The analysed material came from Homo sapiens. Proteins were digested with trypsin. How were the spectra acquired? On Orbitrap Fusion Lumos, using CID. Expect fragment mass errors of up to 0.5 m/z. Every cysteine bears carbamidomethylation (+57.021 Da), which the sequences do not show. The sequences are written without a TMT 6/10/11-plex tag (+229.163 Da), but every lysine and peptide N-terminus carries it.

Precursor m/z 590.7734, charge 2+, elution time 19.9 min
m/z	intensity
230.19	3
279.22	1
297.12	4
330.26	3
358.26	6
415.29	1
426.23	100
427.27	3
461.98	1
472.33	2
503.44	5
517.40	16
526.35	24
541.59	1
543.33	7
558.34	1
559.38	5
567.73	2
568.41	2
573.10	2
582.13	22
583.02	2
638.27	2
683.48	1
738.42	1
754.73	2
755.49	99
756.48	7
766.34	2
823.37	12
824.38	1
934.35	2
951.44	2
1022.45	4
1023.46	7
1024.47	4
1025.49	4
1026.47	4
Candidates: {"QGGAPDAGQE with a sodium ion in place of a proton (+21.982 Da); the site is not settled": "90%"}
Neutral mass: 1179.532 Da
Marked peaks:
m/z 426.23: y4
m/z 638.27: y6
m/z 823.37: y9
m/z 358.26: b1
m/z 415.29: b2
m/z 472.33: b3
m/z 543.33: b4
m/z 755.49: b6
m/z 526.35: b4-NH3
m/z 738.42: b6-NH3
m/z 330.26: a1
m/z 582.13: precursor-H2O^2
m/z 427.27: y4 M+1
m/z 756.48: b6 M+1
m/z 824.38: y9 M+1